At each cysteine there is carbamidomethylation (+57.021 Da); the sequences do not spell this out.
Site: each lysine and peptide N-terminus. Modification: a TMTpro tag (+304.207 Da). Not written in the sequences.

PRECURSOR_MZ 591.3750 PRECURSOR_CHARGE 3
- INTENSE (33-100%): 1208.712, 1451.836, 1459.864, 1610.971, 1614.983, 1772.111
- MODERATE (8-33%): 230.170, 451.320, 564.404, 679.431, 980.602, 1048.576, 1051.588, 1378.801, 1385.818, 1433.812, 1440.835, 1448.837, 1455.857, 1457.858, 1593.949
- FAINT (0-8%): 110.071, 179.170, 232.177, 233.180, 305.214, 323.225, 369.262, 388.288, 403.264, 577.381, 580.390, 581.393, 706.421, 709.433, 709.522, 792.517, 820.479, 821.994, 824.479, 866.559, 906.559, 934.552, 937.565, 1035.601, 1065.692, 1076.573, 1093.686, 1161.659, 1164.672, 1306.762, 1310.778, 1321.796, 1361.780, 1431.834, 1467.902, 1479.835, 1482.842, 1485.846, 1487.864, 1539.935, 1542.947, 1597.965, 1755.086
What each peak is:
| m/z | ion |
|---|---|
| 305.21 | whole tag |
| 369.26 | b(1)^2 |
| 451.32 | y(1) |
| 564.40 | y(2) |
| 679.43 | y(3) |
| 709.52 | a(1) |
| 792.52 | y(4) |
| 866.56 | b(2) |
| 906.56 | y(5) |
| 980.60 | b(3) |
| 1035.60 | y(6) |
| 1065.69 | a(4) |
| 1093.69 | b(4) |
| 1208.71 | b(5) |
| 1321.80 | b(6) |
| 1772.11 | prec |
Candidate sequences:
1) KENLDLK | 99%
Molecular formula: C61[13C]21H141N13[15N]6O22 | Theoretical neutral mass: 1771.1025 Da | Precursor mass error: +0.4 ppm | Explained intensity: 27% | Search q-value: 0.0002

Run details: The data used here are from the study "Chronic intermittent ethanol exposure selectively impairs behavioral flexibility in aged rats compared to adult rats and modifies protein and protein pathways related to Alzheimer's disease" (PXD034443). Source species: Rattus norvegicus. Digested with trypsin. The instrument in this experiment was Q Exactive HF.